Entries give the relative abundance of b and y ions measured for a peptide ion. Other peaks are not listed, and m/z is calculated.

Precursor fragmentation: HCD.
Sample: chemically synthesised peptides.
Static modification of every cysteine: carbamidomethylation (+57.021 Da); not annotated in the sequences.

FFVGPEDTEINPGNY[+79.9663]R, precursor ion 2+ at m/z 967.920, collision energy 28
175.12 5 y1
295.14 49 b2
394.21 3 b3
451.23 3 b4
532.19 2 y3
589.21 20 y4
686.27 100 y5
742.81 17 y12^2
771.32 22 y13^2
800.31 40 y6
820.85 12 y14^2
913.39 23 y7
1022.45 2 b9
1042.44 11 y8
1135.53 3 b10
1143.48 18 y9
1258.51 15 y10
1484.61 21 y12
1541.63 26 y13
1640.70 6 y14

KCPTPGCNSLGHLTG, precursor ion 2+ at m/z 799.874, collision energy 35
177.09 11 y2
289.13 100 b2
290.17 7 y3
427.23 20 y4
484.25 22 y5
487.23 9 b4
556.76 17 y11^2
597.34 9 y6
607.29 7 y12^2
641.31 33 b6
655.29 26 b12^2
684.37 9 y7
735.83 7 y14^2
1002.41 7 b9
1015.46 11 y10
1112.52 67 y11
1115.50 7 b10
1172.52 26 b11
1213.56 9 y12
1310.62 30 y13

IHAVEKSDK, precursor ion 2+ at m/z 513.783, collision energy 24
147.11 8 y1
251.15 66 b2
262.14 2 y2
322.19 17 b3
349.17 4 y3
421.26 3 b4
440.73 2 b8^2
457.24 70 y8^2
477.27 3 y4
550.30 3 b5
606.31 5 y5
678.39 3 b6
705.38 19 y6
776.41 100 y7
880.45 8 b8
913.47 2 y8

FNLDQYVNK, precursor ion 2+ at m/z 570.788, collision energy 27
147.11 22 y1
261.16 41 y2
262.12 100 b2
360.22 17 y3
375.20 11 b3
440.23 7 y7^2
490.23 5 b4
497.25 3 y8^2
523.29 23 y4
618.29 3 b5
651.35 31 y5
766.37 71 y6
781.35 4 b6
879.46 98 y7
993.50 32 y8

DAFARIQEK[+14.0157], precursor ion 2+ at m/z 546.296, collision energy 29
161.13 22 y1
187.07 5 b2
290.17 6 y2
334.14 5 b3
418.23 2 y3
453.26 9 y7^2
488.78 100 y8^2
531.31 6 y4
561.28 2 b5
674.36 1 b6
687.41 1 y5
758.45 5 y6
802.42 7 b7
905.52 6 y7
931.46 21 b8

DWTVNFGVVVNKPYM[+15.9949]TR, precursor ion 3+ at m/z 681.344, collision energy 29
175.12 5 y1
302.11 53 b2
403.16 19 b3
463.23 5 y7^2
502.23 5 b4
512.77 9 y8^2
562.30 13 y9^2
640.34 24 y11^2
683.32 40 y5
713.88 29 y12^2
770.90 76 y13^2
811.41 12 y6
820.43 48 y14^2
870.96 100 y15^2
925.46 19 y7
1024.52 21 y8
1123.59 20 y9
1279.68 6 y11

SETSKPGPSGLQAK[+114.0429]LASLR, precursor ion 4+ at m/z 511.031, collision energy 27
175.12 5 y1
217.08 54 b2
280.18 2 y5^2
288.20 3 y2
318.13 4 b3
375.24 18 y3
401.25 9 y6^2
436.77 11 y7^2
446.27 48 y4
452.26 1 y12^3
500.80 4 y8^2
503.62 4 y14^3
521.26 2 b11^2
533.26 1 b5
546.32 6 y15^3
557.34 1 y9^2
559.36 55 y5
575.33 11 y16^3
585.29 2 b12^2
585.85 2 y10^2
609.01 100 y17^3
620.81 4 b13^2
629.37 2 y11^2
652.03 6 y18^3
677.89 5 y12^2
687.33 1 b7
706.40 4 y13^2
754.93 68 y14^2
784.38 1 b8
801.49 10 y6
818.98 3 y15^2
872.53 12 y7
928.44 1 b10
1000.59 3 y8

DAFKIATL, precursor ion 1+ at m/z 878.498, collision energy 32
187.07 17 b2
233.15 5 y2
334.14 46 b3
462.23 29 b4
545.37 15 y5
575.32 100 b5
646.36 42 b6
692.43 4 y6
747.40 8 b7
763.47 1 y7

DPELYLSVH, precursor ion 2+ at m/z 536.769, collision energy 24
156.08 36 y1
213.09 29 b2
255.15 9 y2
309.67 3 y5^2
342.13 93 b3
342.18 33 y3
430.73 2 y7^2
455.21 29 b4
455.26 30 y4
479.26 44 y8^2
618.32 100 y5
731.41 46 y6
818.39 2 b7
860.45 24 y7

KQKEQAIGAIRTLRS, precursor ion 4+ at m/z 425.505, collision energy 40
106.05 2 y1
172.10 2 b4^3
257.16 10 b2
257.65 5 b4^2
262.15 3 y2
316.70 1 y5^2
373.24 4 y6^2
375.24 4 y3
385.26 4 b3
408.76 6 y7^2
437.27 100 y8^2
476.28 13 y4
481.62 2 y13^3
493.81 48 y9^2
514.30 1 b4
529.33 40 y10^2
534.31 3 b10^2
593.36 17 y11^2
657.88 18 y12^2
713.39 1 b6
721.93 2 y13^2

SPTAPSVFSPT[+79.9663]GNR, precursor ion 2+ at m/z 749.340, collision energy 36
175.12 46 y1
185.09 83 b2
286.14 71 b3
346.18 100 y3
357.18 40 b4
711.28 14 y6
858.35 16 y7
1141.50 36 y10

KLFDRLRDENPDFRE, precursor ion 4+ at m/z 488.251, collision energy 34
148.06 5 y1
332.16 25 y5^2
391.88 1 b9^3
429.90 2 b10^3
451.23 48 y3
482.91 13 y11^3
500.59 2 b12^3
504.28 1 b4
521.25 2 y12^3
522.80 2 b8^2
566.26 10 y4
570.27 34 y13^3
587.32 2 b9^2
607.97 100 y14^3
644.34 9 b10^2
645.81 1 y10^2
663.31 8 y5
777.35 1 y6
906.40 1 y7

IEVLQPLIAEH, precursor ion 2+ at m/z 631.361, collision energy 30
156.08 11 y1
243.13 100 b2
285.12 7 y2
340.19 2 y6^2
342.20 59 b3
356.16 22 y3
404.22 2 y7^2
455.29 10 b4
469.24 11 y4
582.32 4 y5
583.34 5 b5
679.38 93 y6
807.44 8 y7
920.52 18 y8
1019.59 16 y9
1148.63 3 y10

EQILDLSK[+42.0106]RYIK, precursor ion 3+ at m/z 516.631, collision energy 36
147.11 34 y1
258.11 12 b2
260.20 11 y2
418.75 25 y6^2
475.30 75 y7^2
532.81 77 y8^2
579.36 12 y4
589.35 100 y9^2
645.89 38 y10^2
749.47 17 y5
836.50 72 y6
949.58 30 y7
1064.61 56 y8
1177.69 10 y9